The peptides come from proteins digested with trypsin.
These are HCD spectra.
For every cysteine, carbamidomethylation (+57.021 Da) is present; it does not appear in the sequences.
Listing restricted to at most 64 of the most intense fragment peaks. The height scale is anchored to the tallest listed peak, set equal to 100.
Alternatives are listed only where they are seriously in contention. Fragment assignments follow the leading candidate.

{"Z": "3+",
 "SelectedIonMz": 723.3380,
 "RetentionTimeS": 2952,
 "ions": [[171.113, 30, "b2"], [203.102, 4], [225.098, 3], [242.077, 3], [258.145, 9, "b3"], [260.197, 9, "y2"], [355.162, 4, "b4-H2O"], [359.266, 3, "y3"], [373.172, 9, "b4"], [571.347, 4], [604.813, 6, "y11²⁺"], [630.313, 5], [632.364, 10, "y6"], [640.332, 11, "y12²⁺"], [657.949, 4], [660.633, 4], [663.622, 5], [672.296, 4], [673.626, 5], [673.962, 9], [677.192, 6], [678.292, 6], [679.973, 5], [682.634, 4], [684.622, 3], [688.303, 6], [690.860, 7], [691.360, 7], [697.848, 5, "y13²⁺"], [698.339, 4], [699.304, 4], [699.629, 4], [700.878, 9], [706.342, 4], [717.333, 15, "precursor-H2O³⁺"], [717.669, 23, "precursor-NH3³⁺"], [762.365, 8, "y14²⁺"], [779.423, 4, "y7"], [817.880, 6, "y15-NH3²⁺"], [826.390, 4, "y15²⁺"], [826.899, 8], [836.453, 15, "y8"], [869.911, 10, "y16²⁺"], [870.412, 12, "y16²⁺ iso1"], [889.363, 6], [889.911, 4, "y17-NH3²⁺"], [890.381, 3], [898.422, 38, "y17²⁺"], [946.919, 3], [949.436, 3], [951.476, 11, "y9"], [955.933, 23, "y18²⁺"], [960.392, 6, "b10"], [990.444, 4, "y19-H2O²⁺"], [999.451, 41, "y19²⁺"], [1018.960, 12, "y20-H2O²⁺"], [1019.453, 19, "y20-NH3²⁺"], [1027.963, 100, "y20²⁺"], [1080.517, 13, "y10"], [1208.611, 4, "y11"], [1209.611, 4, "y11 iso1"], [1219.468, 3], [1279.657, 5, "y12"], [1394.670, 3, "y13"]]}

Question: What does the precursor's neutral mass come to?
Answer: 2166.992 Da, found by subtracting 1.00728 from the m/z and multiplying the difference by 3.

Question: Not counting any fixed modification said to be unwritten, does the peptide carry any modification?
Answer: No modification to report.

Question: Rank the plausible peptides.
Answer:
- IGSDGSQEDAKEDGFGSEVIK	confident, 99%

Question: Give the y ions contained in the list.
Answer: y2, y3, y6, y7, y8, y9, y10, y11, y12, y13, y14, y15, y16, y17, y18, y19 and y20.

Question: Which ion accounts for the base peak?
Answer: m/z 1027.963: y20²⁺, the last 20 residues (GSDGSQEDAKEDGFGSEVIK), charge 2+.